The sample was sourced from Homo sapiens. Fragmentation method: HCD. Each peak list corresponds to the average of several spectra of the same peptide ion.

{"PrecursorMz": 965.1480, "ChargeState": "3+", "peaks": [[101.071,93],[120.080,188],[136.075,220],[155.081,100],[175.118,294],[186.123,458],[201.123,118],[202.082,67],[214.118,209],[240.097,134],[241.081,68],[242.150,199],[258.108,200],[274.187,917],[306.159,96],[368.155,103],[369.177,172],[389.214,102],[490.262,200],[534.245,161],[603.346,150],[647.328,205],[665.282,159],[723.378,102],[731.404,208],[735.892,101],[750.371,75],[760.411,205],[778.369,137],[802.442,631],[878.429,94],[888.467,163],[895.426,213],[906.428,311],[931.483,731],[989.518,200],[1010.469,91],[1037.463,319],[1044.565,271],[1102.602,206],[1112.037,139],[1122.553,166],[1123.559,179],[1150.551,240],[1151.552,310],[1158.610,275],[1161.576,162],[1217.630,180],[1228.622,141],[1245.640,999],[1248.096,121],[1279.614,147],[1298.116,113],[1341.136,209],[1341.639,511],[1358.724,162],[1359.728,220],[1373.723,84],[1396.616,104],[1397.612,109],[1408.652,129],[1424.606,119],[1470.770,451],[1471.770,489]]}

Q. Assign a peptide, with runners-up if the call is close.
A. RYC(cam)GQLQMIQEQISNLEAQITDVR, probability 99%

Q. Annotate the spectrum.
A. 1245.640: y11 | 274.187: y2 | 931.483: y8 | 802.442: y7 | 1037.463: b8 | 906.428: b7 | 1151.552: b9 13C | 175.118: y1 | 1158.610: y10 | 1044.565: y9 | 1150.551: b9 | 136.075: imm. Y | 1359.728: y12 13C | 731.404: y6 | 258.108: QE internal | 490.262: y4 | 242.150: QL internal | 1123.559: a9 13C | 1122.553: a9 | 1358.724: y12 | 665.282: b5 | 603.346: y5 | 1228.622: y11-NH3 | 778.369: b6 | 240.097: QE-H2O internal | 201.123: IS internal | 389.214: y3 | 878.429: a7 | 101.071: imm. Q | 750.371: a6 | 202.082: SN internal

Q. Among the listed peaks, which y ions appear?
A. y1, y2, y3, y4, y5, y6, y7, y8, y9, y10, y11 and y12.

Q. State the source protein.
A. Keratin, type I cytoskeletal 9 (KRT9, P35527), residues 404 to 427.